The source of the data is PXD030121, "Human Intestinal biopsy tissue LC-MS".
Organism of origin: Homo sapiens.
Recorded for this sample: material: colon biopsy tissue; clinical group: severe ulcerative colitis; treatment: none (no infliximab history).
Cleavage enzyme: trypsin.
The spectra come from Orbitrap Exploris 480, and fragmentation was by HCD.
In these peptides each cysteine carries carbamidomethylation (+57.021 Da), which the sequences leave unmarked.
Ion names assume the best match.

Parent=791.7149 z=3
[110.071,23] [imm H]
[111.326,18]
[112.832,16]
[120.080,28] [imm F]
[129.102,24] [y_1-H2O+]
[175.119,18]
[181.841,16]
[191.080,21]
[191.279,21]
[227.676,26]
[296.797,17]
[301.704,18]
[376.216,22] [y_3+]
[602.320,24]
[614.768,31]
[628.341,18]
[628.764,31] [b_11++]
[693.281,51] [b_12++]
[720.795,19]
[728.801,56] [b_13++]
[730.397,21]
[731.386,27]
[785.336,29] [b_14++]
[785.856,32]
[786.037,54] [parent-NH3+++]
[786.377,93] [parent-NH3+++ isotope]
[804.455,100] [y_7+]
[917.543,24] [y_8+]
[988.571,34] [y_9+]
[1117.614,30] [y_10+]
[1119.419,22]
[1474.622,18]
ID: KGETFSCMVGHEALPLAFTQK + a sodium ion in place of a proton (+21.982 Da) (site open)
ID confidence: 40%